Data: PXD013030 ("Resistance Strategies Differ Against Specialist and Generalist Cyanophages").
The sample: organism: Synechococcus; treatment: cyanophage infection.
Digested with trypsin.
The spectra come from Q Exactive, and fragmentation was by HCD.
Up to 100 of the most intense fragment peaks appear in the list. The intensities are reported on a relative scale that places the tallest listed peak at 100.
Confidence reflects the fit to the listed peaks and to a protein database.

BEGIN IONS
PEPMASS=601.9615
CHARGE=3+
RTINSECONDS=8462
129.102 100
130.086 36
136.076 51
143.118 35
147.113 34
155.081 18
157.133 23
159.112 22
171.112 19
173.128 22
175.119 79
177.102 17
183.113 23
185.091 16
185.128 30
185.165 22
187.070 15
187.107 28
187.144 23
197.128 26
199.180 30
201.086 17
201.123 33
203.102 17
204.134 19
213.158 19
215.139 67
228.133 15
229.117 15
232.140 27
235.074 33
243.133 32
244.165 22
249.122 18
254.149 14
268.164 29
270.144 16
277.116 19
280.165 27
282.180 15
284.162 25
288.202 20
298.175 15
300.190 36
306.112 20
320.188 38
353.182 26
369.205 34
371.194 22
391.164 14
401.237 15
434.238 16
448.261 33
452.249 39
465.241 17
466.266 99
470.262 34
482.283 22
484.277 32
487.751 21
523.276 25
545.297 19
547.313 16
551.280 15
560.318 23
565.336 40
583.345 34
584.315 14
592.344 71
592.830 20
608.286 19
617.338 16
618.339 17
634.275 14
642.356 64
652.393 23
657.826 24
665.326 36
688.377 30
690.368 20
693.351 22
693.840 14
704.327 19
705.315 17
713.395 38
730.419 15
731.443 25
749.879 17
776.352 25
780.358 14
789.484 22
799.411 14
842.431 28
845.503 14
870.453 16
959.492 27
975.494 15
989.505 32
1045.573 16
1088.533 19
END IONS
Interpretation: M(ox)SALAVDTEAM(ox)GLIHGR [highly likely]
PTMs: oxidation on M1 and oxidation on M11 | Elemental formula: C74H126N22O26S2 | Mass error: -1.6 ppm | Share of listed intensity explained: 14% | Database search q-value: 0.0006 | Neutral mass: 1802.863 Da | Residues whose order the peaks leave open: M1-S2, T8-E9, G12-L13
Marked peaks:
- y1, 175.119
- y2, 232.140
- b2, 235.074
- b3, 306.112
- y3, 369.205
- y4, 482.283
- y11^2, 608.286
- y6, 652.393
- y12^2, 657.826
- y13^2, 693.351
- b7, 704.327
- y14^2, 749.879
- y7, 799.411
- y8, 870.453